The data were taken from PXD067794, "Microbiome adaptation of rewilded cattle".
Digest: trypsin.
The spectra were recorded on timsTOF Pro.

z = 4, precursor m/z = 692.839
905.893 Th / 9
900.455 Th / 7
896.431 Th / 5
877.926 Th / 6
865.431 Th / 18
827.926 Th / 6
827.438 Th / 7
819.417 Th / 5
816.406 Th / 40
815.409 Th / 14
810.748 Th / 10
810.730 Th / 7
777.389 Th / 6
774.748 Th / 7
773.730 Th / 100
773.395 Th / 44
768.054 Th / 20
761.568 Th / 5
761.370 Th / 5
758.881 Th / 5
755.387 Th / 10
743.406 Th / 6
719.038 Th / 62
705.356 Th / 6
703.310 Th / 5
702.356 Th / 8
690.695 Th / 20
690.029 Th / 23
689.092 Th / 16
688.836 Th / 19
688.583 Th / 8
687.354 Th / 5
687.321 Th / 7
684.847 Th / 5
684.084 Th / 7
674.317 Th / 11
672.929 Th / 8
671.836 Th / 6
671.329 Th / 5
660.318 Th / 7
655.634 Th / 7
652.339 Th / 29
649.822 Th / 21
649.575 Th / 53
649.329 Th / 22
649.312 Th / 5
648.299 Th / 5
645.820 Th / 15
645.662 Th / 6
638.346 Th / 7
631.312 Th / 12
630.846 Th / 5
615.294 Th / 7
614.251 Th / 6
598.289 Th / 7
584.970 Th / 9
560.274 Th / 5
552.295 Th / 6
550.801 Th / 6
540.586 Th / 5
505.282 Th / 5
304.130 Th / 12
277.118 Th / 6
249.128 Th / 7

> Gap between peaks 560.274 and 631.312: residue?
Observed difference: 71.038. Matching residue: alanine (A). Residue mass: 71.037.

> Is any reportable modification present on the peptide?
No, none to report.

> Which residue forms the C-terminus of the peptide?
Arginine, R.

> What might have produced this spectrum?
#1 SSFEYSLSDVHIIGHSLGAHAAGEAGR (prob. 0.99)

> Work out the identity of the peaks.
b(3)-H2O at 304.130 | y(6) at 560.274 | y(18)+++ at 584.970 | b(5) at 614.251 | y(7) at 631.312 | y(14)++ at 645.820 | y(25)++++ at 649.329 | y(25)++++ isotope at 649.575 | y(25)++++ 2nd isotope at 649.822 | y(20)+++ at 652.339 | b(12)-H2O++ at 674.317 | p-NH3++++ at 688.583 | p-NH3++++ isotope at 688.836 | p-NH3++++ 2nd isotope at 689.092 | y(21)+++ at 690.029 | y(15)++ at 702.356 | y(22)+++ at 719.038 | y(23)+++ at 773.395 | y(23)+++ isotope at 773.730 | y(24)+++ at 816.406 | y(17)++ at 827.438 | b(26)+++ at 865.431 | y(10) at 896.431